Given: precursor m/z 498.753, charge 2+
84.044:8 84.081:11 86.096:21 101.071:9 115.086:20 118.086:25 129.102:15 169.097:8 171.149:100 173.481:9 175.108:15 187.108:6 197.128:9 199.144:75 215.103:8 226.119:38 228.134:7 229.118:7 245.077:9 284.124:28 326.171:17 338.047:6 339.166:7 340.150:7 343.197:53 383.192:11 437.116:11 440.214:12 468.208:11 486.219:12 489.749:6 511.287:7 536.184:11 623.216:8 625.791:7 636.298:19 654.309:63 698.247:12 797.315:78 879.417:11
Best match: QLDEPAPQV
Probability: 90%
Also possible: -
Mods: none
Share of listed intensity explained: 36%
Cleavages seen: 3 of 8
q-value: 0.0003
Interpreted peaks: 84.044 immonium E-18, 86.096 immonium L/I, 101.071 a1, 118.086 y1, 228.134 y2-18, 229.118 y2-17, 326.171 y3-17, 339.166 b3-18, 340.150 b3-17, 343.197 y3, 468.208 b4-18, 486.219 b4, 489.749 parent-18^2, 511.287 y5, 636.298 b6-18, 654.309 b6, 879.417 b8

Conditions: Biological source: Homo sapiens. Experimental condition: run type: fraction series; strain: SK-N-MC expressing HLA-A*02:01; material: cells; health: Ewing sarcoma; treatment: interferon gamma; dose: 100 IU/mL; time: 24 h; extract: HLA class I peptides (bb7.2 immunoprecipitation); fraction: 3. Digestion enzyme: none used. Peptides were fragmented with HCD and the spectra were recorded on Orbitrap Fusion.